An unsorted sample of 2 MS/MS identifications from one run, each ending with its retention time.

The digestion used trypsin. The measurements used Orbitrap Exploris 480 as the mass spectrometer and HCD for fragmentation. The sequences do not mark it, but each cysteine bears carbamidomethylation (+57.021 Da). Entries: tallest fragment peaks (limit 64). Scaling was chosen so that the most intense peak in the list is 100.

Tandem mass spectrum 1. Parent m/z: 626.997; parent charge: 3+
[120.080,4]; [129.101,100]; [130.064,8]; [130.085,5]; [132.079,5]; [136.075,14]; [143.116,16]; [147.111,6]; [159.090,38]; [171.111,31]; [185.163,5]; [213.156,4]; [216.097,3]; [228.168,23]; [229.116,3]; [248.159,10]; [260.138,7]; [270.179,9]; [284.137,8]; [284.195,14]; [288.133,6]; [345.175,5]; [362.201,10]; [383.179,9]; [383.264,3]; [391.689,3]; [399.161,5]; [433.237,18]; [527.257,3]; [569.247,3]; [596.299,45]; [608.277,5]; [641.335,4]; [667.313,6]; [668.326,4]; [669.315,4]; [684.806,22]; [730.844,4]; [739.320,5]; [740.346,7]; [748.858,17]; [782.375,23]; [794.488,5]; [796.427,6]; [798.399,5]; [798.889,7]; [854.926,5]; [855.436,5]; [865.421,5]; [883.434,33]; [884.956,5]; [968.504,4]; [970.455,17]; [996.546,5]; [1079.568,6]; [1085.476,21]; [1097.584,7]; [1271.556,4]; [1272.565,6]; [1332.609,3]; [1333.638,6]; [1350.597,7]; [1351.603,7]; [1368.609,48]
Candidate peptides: {"LGIVKPWN(+0.98)STWYANTK": 0.99}
Fragment matches: 147.111 -> y1; 248.159 -> y2; 362.201 -> y3; 433.237 -> y4; 596.299 -> y5; 782.375 -> y6; 391.689 -> y6(2+); 883.434 -> y7; 970.455 -> y8; 1085.476 -> y9; 1271.556 -> y10; 1368.609 -> y11; 684.806 -> y11(2+); 748.858 -> y12(2+); 798.399 -> y13(2+); 854.926 -> y14(2+); 171.111 -> b2; 284.195 -> b3; 383.264 -> b4; 794.488 -> b7; 996.546 -> b9; 1097.584 -> b10; 129.101 -> y1-18; 130.085 -> y1-17; 345.175 -> y3-17; 383.179 -> y6-17(2+); 865.421 -> y7-18; 1350.597 -> y11-18; 1351.603 -> y11-17; 740.346 -> y12-17(2+); 1079.568 -> b10-18; 143.116 -> a2; 185.163 -> internal IV-28; 213.156 -> internal IV; 216.097 -> internal NT; 228.168 -> internal VK; 260.138 -> internal TW-28; 270.179 -> internal GIV; 284.137 -> internal PW; 288.133 -> internal TW; 399.161 -> internal PWN(+0.98); 527.257 -> internal KPWN(+0.98); 136.075 -> imm Y; 159.090 -> imm W
Retention time: 42.4 min

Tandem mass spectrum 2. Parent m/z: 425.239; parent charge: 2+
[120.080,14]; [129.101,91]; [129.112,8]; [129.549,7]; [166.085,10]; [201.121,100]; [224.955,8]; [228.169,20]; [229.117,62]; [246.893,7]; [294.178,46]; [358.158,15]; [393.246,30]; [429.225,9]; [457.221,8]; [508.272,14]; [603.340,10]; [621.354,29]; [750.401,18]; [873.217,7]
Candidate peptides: {"VELDVKF": 0.99}
Fragment matches: 166.085 -> y1; 294.178 -> y2; 393.246 -> y3; 508.272 -> y4; 621.354 -> y5; 750.401 -> y6; 229.117 -> b2; 457.221 -> b4; 603.340 -> y5-18; 201.121 -> a2; 228.169 -> internal VK; 358.158 -> internal ELD; 120.080 -> imm F
Retention time: 39.1 min